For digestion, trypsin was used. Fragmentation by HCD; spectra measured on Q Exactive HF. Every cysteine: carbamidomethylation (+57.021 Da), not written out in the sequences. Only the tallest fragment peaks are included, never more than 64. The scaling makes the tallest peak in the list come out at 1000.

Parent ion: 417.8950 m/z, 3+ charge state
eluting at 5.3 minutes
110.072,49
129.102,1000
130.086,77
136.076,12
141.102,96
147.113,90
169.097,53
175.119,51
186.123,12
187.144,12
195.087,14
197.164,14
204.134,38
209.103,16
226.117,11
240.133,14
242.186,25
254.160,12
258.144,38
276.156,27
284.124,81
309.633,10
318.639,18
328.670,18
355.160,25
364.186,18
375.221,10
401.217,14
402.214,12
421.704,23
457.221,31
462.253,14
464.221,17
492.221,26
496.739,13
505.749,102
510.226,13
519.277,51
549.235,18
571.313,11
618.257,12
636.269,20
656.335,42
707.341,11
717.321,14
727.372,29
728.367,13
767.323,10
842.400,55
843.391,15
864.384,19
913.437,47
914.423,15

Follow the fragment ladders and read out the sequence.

Given a precursor m/z of 417.8950 and a charge of 3+, the neutral mass equals 1250.663 Da.

The y ions, taken from the C-terminus, build up from water plus a proton (19.018):
y1 147.113: +128.095 = K
y2 276.156: +129.043 = E
y3 375.221: +99.065 = V
y4 462.253: +87.032 = S
y5 519.277: +57.024 = G
y6 656.335: +137.058 = H
y7 727.372: +71.037 = A
y8 842.400: +115.028 = D
y9 913.437: +71.037 = A
Subtract the last y ion from the whole peptide (MH+): 338.23 = an open gap

That gives <338.23>ADAHGSVEK; these steps do not settle the rest.

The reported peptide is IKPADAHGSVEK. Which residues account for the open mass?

338.23: IKP, 338.232 by calculation
Its calculated mass is 1250.662 Da, and the precursor gives 1250.663.

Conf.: 0.99
Peak labels: 129.10 is y1-H2O+ | 505.75 is y10++ | 147.11 is y1+ | 284.12 is int. PAD | 130.09 is y1-NH3+ | 842.40 is y8+ | 519.28 is y5+ | 110.07 is Imm-H | 913.44 is y9+ | 656.34 is y6+ | 258.14 is y2-H2O+ | 457.22 is y9++ | 727.37 is y7+ | 276.16 is y2+ | 492.22 is int. PADAH | 242.19 is b2+ | 355.16 is int. PADA | 421.70 is y8++ | 328.67 is y6++ | 364.19 is y7++ | 462.25 is y4+ | 496.74 is y10-H2O++ | 375.22 is y3+